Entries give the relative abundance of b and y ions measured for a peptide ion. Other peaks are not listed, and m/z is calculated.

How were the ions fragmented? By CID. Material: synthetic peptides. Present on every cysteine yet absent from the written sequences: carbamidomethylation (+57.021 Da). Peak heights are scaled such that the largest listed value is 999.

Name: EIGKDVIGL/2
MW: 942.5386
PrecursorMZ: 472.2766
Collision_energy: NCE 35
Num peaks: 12
189.123 999 y2
243.134 70 b2
302.207 403 y3
351.213 35 y7++
406.729 53 b8++
407.755 35 y8++
516.303 193 y5
642.346 18 b6
644.398 18 y6
701.419 333 y7
755.430 105 b7
812.451 53 b8

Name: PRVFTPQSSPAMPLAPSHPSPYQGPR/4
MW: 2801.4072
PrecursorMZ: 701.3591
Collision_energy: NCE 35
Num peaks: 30
413.732 40 b7++
451.230 30 y8++
457.252 40 y4
469.577 10 y13+++
500.764 150 b9++
501.928 120 y14+++
545.608 50 y15+++
549.291 20 b10++
584.809 120 b11++
601.346 529 b5
611.802 70 y11++
630.649 70 y18+++
647.320 50 y12++
650.329 280 b12++
659.660 20 y19+++
717.368 20 y6
734.697 100 y21+++
752.389 999 y14++
755.398 20 b14++
768.379 20 y22+++
817.909 150 y15++
826.457 50 b7
853.428 90 y16++
901.954 919 y17++
913.489 20 b8
945.470 80 y18++
951.488 10 b18++
988.986 130 y19++
1000.521 110 b9
1299.651 20 b12

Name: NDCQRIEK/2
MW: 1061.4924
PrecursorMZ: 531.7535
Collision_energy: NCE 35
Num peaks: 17
230.077 50 b2
276.155 50 y2
337.637 20 b5++
389.239 50 y3
390.108 50 b3
394.179 20 b6++
417.219 999 y6++
458.701 50 b7++
474.732 190 y7++
518.166 20 b4
545.341 90 y4
673.399 100 y5
674.267 150 b5
787.352 180 b6
833.430 120 y6
916.394 370 b7
948.457 10 y7

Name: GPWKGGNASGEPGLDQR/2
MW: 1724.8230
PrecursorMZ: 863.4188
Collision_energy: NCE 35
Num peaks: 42
303.178 470 y2
341.161 100 b3
384.693 20 b8++
418.204 40 y3
428.209 10 b9++
469.256 70 b4
479.733 20 y9++
515.252 20 y10++
526.277 50 b5
531.289 30 y4
569.767 10 b12++
583.299 50 b6
588.310 30 y5
598.278 20 b13++
600.784 10 y12++
629.295 10 y13++
654.820 10 b14++
685.363 999 y6
693.342 350 y14++
697.342 70 b7
712.334 10 b15++
768.379 90 b8
776.363 20 b16++
786.382 170 y15++
814.405 50 y7
834.908 100 y16++
855.411 320 b9
871.427 90 y8
912.432 40 b10
958.459 210 y9
1029.496 150 y10
1041.475 559 b11
1138.528 20 b12
1143.539 60 y11
1195.549 20 b13
1200.560 120 y12
1257.582 639 y13
1308.633 50 b14
1385.677 40 y14
1423.660 470 b15
1551.719 20 b16
1571.756 20 y15

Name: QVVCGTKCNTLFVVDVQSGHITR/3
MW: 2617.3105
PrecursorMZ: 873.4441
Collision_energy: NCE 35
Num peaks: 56
276.167 40 y2
327.203 60 b3
387.202 30 b7++
389.251 90 y3
449.249 130 y8++
467.218 30 b8++
487.233 60 b4
506.762 40 y9++
524.239 20 b9++
526.310 110 y4
544.255 50 b5
556.296 180 y10++
574.763 50 b10++
583.331 290 y5
605.831 30 y11++
631.305 60 b11++
645.302 80 b6
670.363 529 y6
679.365 110 y12++
704.839 50 b12++
735.907 70 y13++
754.373 200 b13++
773.397 60 b7
786.431 60 y14++
798.422 999 y7
803.908 70 b14++
843.452 140 y15++
861.421 579 b15++
897.490 230 y8
910.955 160 b16++
923.467 100 y16++
933.428 20 b8
974.985 40 b17++
987.515 100 y17++
1012.517 659 y9
1018.501 80 b18++
1038.039 70 y18++
1047.011 20 b19++
1047.471 40 b9
1066.549 120 y19++
1111.585 559 y10
1115.541 150 b20++
1146.565 260 y20++
1148.519 80 b10
1172.083 100 b21++
1196.099 240 y21++
1210.654 200 y11
1222.607 40 b22++
1245.633 70 y22++
1261.603 60 b11
1357.722 150 y12
1408.671 40 b12
1470.806 20 y13
1507.740 20 b13
1606.808 20 b14
1721.835 20 b15

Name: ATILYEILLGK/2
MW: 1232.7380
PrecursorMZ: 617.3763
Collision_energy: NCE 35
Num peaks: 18
204.134 140 y2
286.176 120 b3
317.218 400 y3
399.260 280 b4
430.302 250 y4
531.334 330 y9++
543.386 150 y5
562.324 120 b5
581.858 20 y10++
672.429 320 y6
691.366 70 b6
804.450 150 b7
835.492 999 y7
917.534 260 b8
948.576 430 y8
1030.618 220 b9
1061.661 150 y9
1087.640 80 b10

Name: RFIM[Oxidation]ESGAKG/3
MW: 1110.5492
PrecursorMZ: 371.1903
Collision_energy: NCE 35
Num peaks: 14
210.116 88 y5++
275.171 88 y3
282.652 911 b4++
304.177 118 b2
332.193 970 y4
347.173 470 b5++
348.155 147 y7++
390.689 999 b6++
417.261 588 b3
419.225 353 y5
518.766 59 b9++
548.267 382 y6
564.296 147 b4
693.339 118 b5

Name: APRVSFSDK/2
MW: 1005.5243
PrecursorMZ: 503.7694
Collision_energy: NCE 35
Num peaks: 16
147.113 70 y1
169.097 190 b2
262.140 110 y2
325.198 110 b3
349.172 120 y3
419.725 280 y7++
424.267 70 b4
430.717 150 b8++
468.251 110 y8++
511.299 50 b5
583.272 40 y5
658.367 240 b6
682.341 80 y6
745.399 280 b7
838.442 350 y7
860.426 999 b8